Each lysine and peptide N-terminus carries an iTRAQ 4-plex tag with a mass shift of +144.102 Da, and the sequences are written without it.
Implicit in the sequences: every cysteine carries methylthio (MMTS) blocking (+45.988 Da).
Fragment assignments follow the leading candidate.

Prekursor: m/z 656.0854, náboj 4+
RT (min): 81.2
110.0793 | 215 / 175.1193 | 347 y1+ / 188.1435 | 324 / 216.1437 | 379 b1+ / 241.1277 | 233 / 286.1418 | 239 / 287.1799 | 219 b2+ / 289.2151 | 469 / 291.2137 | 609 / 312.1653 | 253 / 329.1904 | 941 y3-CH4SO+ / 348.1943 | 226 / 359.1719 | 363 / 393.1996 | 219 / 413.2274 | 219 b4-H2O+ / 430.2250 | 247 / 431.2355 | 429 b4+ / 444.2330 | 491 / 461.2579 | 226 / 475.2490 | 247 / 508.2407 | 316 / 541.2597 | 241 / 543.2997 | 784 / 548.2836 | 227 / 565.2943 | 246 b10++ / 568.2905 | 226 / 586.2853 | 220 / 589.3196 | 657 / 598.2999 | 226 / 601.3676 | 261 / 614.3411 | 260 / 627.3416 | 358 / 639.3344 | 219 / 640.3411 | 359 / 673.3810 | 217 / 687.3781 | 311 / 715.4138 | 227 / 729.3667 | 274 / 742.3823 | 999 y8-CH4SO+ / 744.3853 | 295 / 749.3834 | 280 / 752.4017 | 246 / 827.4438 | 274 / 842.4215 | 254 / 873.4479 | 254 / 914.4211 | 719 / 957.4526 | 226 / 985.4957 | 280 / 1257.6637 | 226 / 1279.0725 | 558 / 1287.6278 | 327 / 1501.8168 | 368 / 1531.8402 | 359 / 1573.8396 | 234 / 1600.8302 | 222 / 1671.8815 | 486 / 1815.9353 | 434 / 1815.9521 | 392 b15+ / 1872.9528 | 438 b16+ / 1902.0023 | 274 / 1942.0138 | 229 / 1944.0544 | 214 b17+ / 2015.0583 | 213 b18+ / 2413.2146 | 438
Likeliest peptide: AASGWIGRGEKELGDGAAVDAM[+15.9949]R
Confidence: 0.90
Alternative assignments: nothing close
Chemical formula: C105[13C]6H181N33[15N]2O36S | Calculated mass: 2620.3271 Da | Bond coverage: 9 of 22 | Protein: Fructose-1,6-bisphosphatase (glpX, A0A2W1K1G0) | Precursor neutral mass: 2620.312 Da | Order not fixed by the main ion series: S3-G4, W5-E10, K11-D15, V19-M22

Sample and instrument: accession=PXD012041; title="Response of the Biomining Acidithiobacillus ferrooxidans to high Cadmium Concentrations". Taxonomy: Acidithiobacillus ferrooxidans ATCC 53993. Sample conditions: strain: ATCC 53993; material: cells; itraq mix: control (114), adapted to 100 mM CdSO4 (115), 60 min shock in 75 mM CdSO4 (116). Digestion enzyme: trypsin. Instrument used: TripleTOF 5600.